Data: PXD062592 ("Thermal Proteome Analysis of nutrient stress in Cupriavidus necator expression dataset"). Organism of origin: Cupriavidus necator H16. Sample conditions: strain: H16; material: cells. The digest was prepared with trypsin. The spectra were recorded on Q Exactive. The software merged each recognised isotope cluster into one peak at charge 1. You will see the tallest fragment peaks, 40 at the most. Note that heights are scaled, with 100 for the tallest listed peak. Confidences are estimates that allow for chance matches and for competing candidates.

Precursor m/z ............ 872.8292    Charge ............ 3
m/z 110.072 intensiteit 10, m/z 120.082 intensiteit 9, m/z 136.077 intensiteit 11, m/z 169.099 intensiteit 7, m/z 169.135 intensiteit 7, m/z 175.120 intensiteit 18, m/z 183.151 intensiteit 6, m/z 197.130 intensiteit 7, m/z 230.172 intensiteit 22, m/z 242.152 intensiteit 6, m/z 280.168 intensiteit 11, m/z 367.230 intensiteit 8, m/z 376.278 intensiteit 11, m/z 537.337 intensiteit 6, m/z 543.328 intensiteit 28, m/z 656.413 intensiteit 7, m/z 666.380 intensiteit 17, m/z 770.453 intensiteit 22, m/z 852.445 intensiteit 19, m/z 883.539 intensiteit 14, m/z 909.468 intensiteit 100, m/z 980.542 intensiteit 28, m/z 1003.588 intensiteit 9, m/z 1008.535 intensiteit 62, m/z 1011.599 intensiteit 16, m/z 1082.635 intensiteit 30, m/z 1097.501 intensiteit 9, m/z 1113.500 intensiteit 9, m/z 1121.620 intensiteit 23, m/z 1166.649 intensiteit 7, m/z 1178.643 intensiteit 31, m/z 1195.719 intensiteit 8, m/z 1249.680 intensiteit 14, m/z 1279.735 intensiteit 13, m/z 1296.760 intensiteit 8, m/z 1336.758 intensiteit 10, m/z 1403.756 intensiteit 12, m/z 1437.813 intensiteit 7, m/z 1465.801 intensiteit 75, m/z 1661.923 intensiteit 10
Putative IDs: {"[+229.1629]-HGLEADGVIGAATLAQLNLPIASR": 0.99}
PTMs: a TMT 6/10/11-plex tag on the N-terminus | Elemental formula: C112[13C]4H195N32[15N]O35 | Calculated mass: 2615.4598 Da | Precursor error: +2.3 ppm | Bond coverage: 18 of 23 | Order not shown by the fragments: G2-L3, A5-D6, P20-S23
Explained peaks:
175.12	y1
543.33	y5
656.41	y6
770.45	y7
883.54	y8
1011.60	y9
1082.64	y10
1195.72	y11
1296.76	y12
367.23	b1
537.34	b3
666.38	b4
852.45	b6
909.47	b7
1008.54	b8
1121.62	b9
1178.64	b10
1249.68	b11
1279.74	y12-NH3
1403.76	b13-H2O
980.54	a8
242.15	int(QL)
110.07	immonium H
230.17	cleaved tag